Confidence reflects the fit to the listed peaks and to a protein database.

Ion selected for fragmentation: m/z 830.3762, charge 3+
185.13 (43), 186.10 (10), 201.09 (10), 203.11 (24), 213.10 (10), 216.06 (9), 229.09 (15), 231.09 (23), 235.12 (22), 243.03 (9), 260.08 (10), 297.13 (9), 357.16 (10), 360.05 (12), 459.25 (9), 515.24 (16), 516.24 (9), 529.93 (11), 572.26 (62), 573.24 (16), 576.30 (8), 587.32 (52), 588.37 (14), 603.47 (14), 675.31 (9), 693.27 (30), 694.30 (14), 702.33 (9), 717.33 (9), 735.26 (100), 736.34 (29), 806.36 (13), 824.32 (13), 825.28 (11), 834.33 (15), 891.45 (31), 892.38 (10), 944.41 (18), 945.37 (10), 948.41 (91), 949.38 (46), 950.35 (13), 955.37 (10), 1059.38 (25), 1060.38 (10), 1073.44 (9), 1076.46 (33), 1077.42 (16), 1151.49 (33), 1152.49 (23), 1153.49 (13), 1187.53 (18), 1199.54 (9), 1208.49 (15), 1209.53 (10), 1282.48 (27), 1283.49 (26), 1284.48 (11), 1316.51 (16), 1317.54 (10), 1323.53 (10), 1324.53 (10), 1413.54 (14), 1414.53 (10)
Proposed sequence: LDMVPHLETDMMQGGVYGSGGER(+10.01)
Estimated probability: 99%
Modifications: a heavy SILAC label on R23; Formula: C97[13C]6H163N25[15N]4O36S3; Precursor mass error: +0.3 ppm; Intensity explained: 63%; Backbone bonds with an ion: 15 of 22; Source protein: A-kinase anchor protein 8-like (AKAP8L, Q9ULX6); Protein positions: 99-121; Protein's organism: Homo sapiens
Fragment ions:
| m/z | ion |
|---|---|
| 185.13 | y1 |
| 201.09 | a2 |
| 229.09 | b2 |
| 297.13 | y2-NH3 |
| 360.05 | b3 |
| 459.25 | b4 |
| 515.24 | y5 |
| 572.26 | y6 |
| 573.24 | y6 isotope |
| 576.30 | b10++ |
| 675.31 | b6-H2O |
| 693.27 | b6 |
| 694.30 | b6 isotope |
| 717.33 | y7-H2O |
| 735.26 | y7 |
| 736.34 | y7 isotope |
| 806.36 | b7 |
| 824.32 | precursor-H2O+++ |
| 834.33 | y8 |
| 891.45 | y9 |
| 892.38 | y9 isotope |
| 948.41 | y10 |
| 949.38 | y10 isotope |
| 1076.46 | y11 |
| 1077.42 | y11 isotope |
| 1151.49 | b10 |
| 1152.49 | b10 isotope |
| 1282.48 | b11 |
| 1283.49 | b11 isotope |
| 1413.54 | b12 |
| 1414.53 | b12 isotope |

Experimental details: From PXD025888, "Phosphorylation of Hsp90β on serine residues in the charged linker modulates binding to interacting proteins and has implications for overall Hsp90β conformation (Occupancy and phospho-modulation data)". This one is from Homo sapiens. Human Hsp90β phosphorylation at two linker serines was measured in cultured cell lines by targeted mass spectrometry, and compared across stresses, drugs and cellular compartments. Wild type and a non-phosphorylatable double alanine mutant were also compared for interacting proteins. Spectrometer: Orbitrap Fusion. Fragment tolerance: 0.5 m/z.